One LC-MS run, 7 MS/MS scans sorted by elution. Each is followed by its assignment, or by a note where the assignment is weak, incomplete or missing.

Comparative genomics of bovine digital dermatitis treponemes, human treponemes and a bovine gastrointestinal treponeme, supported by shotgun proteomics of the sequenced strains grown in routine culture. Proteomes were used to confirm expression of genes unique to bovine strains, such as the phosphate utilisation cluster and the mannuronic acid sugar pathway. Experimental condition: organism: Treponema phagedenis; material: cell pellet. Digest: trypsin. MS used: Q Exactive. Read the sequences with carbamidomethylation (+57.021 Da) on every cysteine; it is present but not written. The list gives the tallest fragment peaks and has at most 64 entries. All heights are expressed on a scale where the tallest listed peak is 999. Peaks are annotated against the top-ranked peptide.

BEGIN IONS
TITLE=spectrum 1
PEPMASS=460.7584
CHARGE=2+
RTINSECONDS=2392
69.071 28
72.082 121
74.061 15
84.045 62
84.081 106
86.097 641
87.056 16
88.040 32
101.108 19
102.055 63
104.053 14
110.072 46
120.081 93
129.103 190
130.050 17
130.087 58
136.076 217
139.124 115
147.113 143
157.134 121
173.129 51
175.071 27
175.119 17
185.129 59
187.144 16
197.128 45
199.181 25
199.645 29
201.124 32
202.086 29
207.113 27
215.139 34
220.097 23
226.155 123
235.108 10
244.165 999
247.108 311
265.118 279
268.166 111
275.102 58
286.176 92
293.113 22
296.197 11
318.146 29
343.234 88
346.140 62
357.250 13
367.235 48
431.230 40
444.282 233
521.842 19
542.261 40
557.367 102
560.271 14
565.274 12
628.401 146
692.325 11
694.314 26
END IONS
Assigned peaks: 72.08 immonium V | 74.06 immonium T | 84.05 immonium E-H2O | 84.08 immonium K-NH3 | 86.10 immonium L/I | 101.11 immonium K | 102.06 a_1 | 129.10 y_1-H2O | 130.09 y_1-NH3 | 136.08 immonium Y | 147.11 y_1 | 157.13 internal-AI-CO | 173.13 internal-TV-CO | 185.13 internal-AI | 187.14 internal-IT-CO | 197.13 internal-VP | 201.12 internal-TV | 207.11 internal-YA-CO | 215.14 internal-IT | 226.16 y_2-H2O | 235.11 internal-YA | 244.17 y_2 | 265.12 a_2 | 268.17 internal-AIT-H2O | 275.10 b_2-H2O | 286.18 internal-AIT | 293.11 b_2 | 343.23 y_3 | 346.14 b_3-H2O | 444.28 y_4 | 557.37 y_5 | 560.27 b_5-H2O | 628.40 y_6
Sequence: EYAITVPK
Match confidence: 99%
Not ruled out: none
Mods: none; Elemental formula: C43H69N9O13; Theoretical neutral mass: 919.5015 Da; Cleavages seen: 6 of 7; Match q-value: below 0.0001; Measured neutral mass: 919.502 Da

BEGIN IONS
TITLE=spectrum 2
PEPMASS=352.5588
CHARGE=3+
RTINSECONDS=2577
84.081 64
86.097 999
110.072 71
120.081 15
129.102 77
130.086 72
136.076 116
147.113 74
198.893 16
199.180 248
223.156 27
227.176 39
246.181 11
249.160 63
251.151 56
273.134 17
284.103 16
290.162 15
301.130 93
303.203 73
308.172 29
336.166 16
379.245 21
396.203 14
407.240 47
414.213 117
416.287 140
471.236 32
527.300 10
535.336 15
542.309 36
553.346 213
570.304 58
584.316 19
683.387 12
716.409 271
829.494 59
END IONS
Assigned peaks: 84.08 immonium K-NH3 | 86.10 immonium L/I | 110.07 immonium H | 129.10 y_1-H2O | 130.09 y_1-NH3 | 136.08 immonium Y | 147.11 y_1 | 199.18 a_2 | 223.16 internal-HL-CO | 227.18 b_2 | 246.18 y_2 | 251.15 internal-HL | 273.13 internal-YH-CO | 301.13 internal-YH | 303.20 y_3 | 308.17 internal-HLG | 407.24 internal-HLGV | 414.21 internal-IYH | 416.29 y_4 | 471.24 internal-YHLG | 527.30 internal-IIYH | 553.35 y_5 | 716.41 y_6 | 829.49 y_7
Sequence: LIIYHLGVK
Match confidence: 99%
Not ruled out: none
Mods: none; Elemental formula: C52H86N12O11; Theoretical neutral mass: 1054.6539 Da; Cleavages seen: 7 of 8; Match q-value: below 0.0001; Protein: Elongation factor Ts (tsf, A0A0B7GS02); Measured neutral mass: 1054.655 Da

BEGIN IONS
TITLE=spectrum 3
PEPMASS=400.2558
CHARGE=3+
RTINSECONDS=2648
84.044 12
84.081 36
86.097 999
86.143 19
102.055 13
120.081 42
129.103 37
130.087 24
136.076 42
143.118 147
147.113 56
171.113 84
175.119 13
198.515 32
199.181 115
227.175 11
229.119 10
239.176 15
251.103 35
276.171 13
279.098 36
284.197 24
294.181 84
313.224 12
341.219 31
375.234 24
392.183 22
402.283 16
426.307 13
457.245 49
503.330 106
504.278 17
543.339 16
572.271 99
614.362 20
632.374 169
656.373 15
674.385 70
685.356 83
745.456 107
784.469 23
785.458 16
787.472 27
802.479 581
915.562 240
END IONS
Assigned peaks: 84.04 immonium E-H2O | 84.08 immonium K-NH3 | 86.10 immonium L/I | 102.06 immonium E | 129.10 y_1-H2O | 130.09 y_1-NH3 | 143.12 a_2 | 147.11 y_1 | 171.11 b_2 | 199.18 internal-II-CO | 227.18 internal-II | 284.20 b_3 | 341.22 internal-GIIG | 402.28 y_3 | 503.33 y_4 | 543.34 y_10²⁺ | 614.36 y_5-H2O | 632.37 y_5 | 745.46 y_6 | 784.47 y_7-H2O | 785.46 y_7-NH3 | 802.48 y_7 | 915.56 y_8
Sequence: IGIIGLETVRK
Match confidence: 99%
Not ruled out: none
Mods: none; Elemental formula: C54H99N15O15; Theoretical neutral mass: 1197.7445 Da; Cleavages seen: 9 of 10; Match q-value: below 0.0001; Protein: Putative 5'-nucleotidase (TPHV1_50079, A0A0B7GVV9); Measured neutral mass: 1197.746 Da

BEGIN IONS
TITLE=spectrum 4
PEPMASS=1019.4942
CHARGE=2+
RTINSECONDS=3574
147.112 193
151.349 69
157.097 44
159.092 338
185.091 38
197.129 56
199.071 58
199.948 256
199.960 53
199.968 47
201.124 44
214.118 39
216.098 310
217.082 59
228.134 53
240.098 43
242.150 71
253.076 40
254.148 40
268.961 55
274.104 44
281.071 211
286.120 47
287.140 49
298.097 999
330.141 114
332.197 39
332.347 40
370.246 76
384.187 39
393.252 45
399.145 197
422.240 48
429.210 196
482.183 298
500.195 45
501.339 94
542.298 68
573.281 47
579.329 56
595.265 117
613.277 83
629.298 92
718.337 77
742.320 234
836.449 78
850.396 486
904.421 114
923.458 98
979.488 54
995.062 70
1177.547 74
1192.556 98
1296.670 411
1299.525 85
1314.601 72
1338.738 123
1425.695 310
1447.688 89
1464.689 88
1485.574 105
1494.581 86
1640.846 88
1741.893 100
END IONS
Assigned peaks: 147.11 y_1 | 159.09 immonium W | 199.07 internal-SE-H2O | 201.12 internal-LS | 217.08 internal-SE | 298.10 b_2 | 393.25 y_3 | 399.15 b_3 | 482.18 b_4-H2O | 500.20 b_4 | 579.33 y_4 | 595.27 b_5-H2O | 613.28 b_5 | 718.34 internal-PYLSEQ | 742.32 b_6 | 923.46 y_7 | 1296.67 y_10 | 1425.70 y_11
Sequence: CHTTIEPYLSEQWFVK
Match confidence: 99%
Not ruled out: none
Mods: only the fixed ones; Elemental formula: C94H136N22O27S; Theoretical neutral mass: 2036.9666 Da; Cleavages seen: 9 of 15; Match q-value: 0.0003; Protein: Valine--tRNA ligase (valS, A0A0B7H1N8); Measured neutral mass: 2036.974 Da

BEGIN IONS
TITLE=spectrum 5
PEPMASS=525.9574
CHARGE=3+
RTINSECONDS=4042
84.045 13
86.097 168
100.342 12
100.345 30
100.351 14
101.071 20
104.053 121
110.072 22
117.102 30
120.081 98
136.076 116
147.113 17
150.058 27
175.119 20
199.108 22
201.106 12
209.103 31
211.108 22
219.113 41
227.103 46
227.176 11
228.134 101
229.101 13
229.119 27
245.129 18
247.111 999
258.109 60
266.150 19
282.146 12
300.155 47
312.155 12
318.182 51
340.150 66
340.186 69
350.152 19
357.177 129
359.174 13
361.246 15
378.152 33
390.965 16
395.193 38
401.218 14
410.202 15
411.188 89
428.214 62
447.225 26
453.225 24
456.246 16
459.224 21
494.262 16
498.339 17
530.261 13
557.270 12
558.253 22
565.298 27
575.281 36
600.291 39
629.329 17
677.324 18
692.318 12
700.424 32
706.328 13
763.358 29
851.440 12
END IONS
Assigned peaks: 84.05 immonium E-H2O | 86.10 immonium L/I | 110.07 immonium H | 120.08 immonium F | 136.08 immonium Y | 147.11 y_1 | 209.10 b_2 | 361.25 y_3 | 453.23 b_4 | 600.29 b_5 | 700.42 y_6 | 763.36 b_6
Sequence: HAPFFYLPELITK
Match confidence: 98%
Not ruled out: none
Mods: none; Elemental formula: C79H114N16O18; Theoretical neutral mass: 1574.8497 Da; Cleavages seen: 7 of 12; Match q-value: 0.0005; Measured neutral mass: 1574.850 Da

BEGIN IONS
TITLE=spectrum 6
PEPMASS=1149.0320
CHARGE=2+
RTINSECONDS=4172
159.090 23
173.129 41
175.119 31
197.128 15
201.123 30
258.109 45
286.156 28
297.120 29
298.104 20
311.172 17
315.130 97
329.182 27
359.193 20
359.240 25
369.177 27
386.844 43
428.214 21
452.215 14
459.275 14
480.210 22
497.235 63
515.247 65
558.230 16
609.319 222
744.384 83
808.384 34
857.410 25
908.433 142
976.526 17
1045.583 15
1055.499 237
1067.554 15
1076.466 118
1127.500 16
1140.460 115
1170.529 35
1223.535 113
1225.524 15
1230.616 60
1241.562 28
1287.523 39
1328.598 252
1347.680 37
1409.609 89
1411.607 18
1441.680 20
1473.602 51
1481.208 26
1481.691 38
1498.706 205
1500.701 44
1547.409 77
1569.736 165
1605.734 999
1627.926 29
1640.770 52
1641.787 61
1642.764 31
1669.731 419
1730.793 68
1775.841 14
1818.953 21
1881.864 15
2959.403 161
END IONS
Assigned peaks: 159.09 immonium W | 173.13 a_2 | 175.12 y_1 | 201.12 b_2 | 311.17 b_3-H2O | 329.18 b_3 | 497.24 b_5-H2O | 515.25 b_5 | 744.38 y_7-CH4SO | 808.38 y_7 | 1076.47 y_10-CH4SO | 1140.46 y_10 | 1223.54 y_11-CH4SO | 1287.52 y_11 | 1409.61 y_12-CH4SO | 1473.60 y_12 | 1605.73 y_14-CH4SO | 1669.73 y_14 | 1775.84 y_16-CH4SO
Sequence: SIQEGIPVWFGCDM(ox)GQMVAR
Match confidence: 45%
Not ruled out: SIQEGIPVWFGCDMGQM(ox)VAR (prob. 40%)
These differ only in where the modification sits.
Measured neutral mass: 2296.049 Da

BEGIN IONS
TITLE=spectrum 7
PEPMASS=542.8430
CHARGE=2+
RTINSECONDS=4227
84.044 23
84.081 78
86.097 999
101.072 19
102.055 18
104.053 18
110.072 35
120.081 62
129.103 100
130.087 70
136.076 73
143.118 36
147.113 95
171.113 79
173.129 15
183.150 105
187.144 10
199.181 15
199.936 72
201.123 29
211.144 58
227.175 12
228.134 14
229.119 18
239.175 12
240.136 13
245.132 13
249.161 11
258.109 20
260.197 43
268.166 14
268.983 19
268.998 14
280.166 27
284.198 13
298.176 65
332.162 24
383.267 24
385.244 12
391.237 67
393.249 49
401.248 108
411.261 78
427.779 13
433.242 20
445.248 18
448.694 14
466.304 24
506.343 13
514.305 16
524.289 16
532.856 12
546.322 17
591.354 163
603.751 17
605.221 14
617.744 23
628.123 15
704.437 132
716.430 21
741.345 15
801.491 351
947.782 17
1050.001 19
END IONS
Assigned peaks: 84.08 immonium K-NH3 | 86.10 immonium L/I | 104.05 immonium M | 129.10 y_1-H2O | 130.09 y_1-NH3 | 143.12 a_2 | 147.11 y_1 | 171.11 b_2 | 173.13 internal-LS-CO | 183.15 internal-LP-CO | 201.12 internal-LS | 211.14 internal-LP | 245.13 internal-LM | 260.20 y_2 | 268.17 internal-GLP | 280.17 internal-PLS-H2O | 284.20 b_3 | 298.18 internal-PLS | 332.16 internal-SLM | 391.24 y_3 | 401.25 y_7²⁺ | 411.26 internal-LPLS | 445.25 internal-LSLM | 591.35 y_5 | 704.44 y_6 | 801.49 y_7
Sequence: LGLPLSLMLK
Match confidence: 99%
Not ruled out: none
Mods: none; Elemental formula: C51H93N11O12S; Theoretical neutral mass: 1083.6726 Da; Cleavages seen: 7 of 9; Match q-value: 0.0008; Protein: TIGR03545 family protein (FUT82_16175, A0A0B7GY81); Measured neutral mass: 1083.671 Da